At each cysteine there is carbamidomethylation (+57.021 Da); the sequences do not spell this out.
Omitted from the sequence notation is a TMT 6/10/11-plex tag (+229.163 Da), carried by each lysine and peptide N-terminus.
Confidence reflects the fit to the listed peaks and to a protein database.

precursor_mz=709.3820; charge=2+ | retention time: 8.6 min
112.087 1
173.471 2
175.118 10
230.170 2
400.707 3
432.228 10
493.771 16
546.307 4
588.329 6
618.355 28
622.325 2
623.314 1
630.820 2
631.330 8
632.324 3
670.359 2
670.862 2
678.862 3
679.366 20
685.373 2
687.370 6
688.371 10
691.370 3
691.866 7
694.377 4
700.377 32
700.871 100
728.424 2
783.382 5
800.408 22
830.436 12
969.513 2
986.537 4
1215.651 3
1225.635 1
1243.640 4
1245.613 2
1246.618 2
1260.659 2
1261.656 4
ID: SDRPDLATASR (prob. 99%)
Chemical formula: C55[13C]4H101N18[15N]O21
Theoretical neutral mass: 1416.7524 Da
Matched intensity: 75%
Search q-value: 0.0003
Protein's organism: Chaetomium thermophilum
Precursor neutral mass: 1416.749 Da
Matched peaks: precursor-NH3²⁺ = 700.87; precursor-H2O²⁺ = 700.38; y6 = 618.36; b5 = 800.41; y9²⁺ = 493.77; y8 = 830.44; b2 = 432.23; y1 = 175.12; b3 = 588.33; b5-NH3 = 783.38; b10 = 1243.64; y9 = 986.54; b5²⁺ = 400.71; a10 = 1215.65; b10²⁺ = 622.33; y9-NH3 = 969.51; whole tag = 230.17; immonium R-NH3 = 112.09; b10-H2O = 1225.64

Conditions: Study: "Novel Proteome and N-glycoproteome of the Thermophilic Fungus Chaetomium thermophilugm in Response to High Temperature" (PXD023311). The sample was taken from Thermochaetoides thermophila. Sample conditions: strain: CGMCC 3.17990; material: mycelium; medium: CCM medium; time: 3 days growth; temperature: 30, 50 and 55 °C mixed in one TMT set; fraction: 11. The proteins underwent trypsin digestion. Run on Q Exactive Plus, fragmented with HCD.